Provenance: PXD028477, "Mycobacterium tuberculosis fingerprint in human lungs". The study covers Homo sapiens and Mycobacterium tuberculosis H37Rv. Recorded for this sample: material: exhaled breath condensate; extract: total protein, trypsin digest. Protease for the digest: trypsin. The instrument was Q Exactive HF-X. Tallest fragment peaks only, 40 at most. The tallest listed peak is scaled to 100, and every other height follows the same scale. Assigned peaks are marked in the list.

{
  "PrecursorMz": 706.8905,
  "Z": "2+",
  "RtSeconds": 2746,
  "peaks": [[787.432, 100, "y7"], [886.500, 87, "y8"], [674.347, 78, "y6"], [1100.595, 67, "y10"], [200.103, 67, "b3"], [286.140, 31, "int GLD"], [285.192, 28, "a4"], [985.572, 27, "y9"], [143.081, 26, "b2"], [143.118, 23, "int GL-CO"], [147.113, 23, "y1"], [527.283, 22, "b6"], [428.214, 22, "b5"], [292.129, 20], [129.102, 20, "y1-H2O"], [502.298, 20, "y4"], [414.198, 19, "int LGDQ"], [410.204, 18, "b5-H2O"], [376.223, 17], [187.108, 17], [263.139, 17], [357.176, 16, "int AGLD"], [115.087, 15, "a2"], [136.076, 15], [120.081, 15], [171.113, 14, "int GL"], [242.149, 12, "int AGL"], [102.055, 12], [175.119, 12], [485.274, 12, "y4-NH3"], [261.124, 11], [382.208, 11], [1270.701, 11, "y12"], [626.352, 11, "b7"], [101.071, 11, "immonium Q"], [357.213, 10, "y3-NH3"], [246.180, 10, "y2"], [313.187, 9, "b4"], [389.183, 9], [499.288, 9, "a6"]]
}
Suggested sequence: AAGLDVVLGDQQVK
Posterior probability: 0.99
Other contenders: none found
Mods: none | Formula: C61H105N17O21 | Theoretical neutral mass: 1411.7671 Da | Mass error: -0.5 ppm | Explained intensity: 84% | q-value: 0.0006 | Measured neutral mass: 1411.766 Da | Order not fixed by the main ion series: G9-D10